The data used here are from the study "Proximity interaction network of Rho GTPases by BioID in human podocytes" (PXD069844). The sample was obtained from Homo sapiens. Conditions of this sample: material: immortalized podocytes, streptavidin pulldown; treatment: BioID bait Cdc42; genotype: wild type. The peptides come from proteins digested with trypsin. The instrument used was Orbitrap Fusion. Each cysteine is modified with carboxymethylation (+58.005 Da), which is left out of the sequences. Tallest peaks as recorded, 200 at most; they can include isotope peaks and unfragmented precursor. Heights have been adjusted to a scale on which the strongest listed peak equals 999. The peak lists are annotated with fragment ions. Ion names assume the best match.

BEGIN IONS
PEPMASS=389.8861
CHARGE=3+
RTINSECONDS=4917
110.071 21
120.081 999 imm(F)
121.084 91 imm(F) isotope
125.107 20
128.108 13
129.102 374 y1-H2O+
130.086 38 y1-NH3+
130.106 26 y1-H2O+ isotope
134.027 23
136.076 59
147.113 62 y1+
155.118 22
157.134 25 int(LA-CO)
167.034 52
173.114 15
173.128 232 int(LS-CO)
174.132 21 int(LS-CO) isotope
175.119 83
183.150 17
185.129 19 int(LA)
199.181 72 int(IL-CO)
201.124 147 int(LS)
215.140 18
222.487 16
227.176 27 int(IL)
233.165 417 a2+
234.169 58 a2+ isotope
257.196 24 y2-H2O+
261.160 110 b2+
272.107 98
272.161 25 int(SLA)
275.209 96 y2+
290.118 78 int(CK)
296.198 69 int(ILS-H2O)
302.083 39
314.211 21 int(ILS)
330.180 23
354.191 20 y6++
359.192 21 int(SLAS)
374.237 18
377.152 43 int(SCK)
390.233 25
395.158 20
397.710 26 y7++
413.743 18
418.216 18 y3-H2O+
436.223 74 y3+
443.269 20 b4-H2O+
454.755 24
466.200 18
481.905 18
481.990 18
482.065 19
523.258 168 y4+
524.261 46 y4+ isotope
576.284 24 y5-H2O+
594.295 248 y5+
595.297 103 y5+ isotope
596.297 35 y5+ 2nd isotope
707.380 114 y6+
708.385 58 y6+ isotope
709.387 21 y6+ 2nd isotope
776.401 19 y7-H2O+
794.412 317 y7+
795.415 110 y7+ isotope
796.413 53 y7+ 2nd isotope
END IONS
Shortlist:
- FILSLASCKK [0.99]
Elemental formula: C53H90N12O15S | Monoisotopic mass: 1166.6369 Da | Intensity explained: 87% | Backbone bonds with an ion: 8 of 9 | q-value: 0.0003 | Taxon: Homo sapiens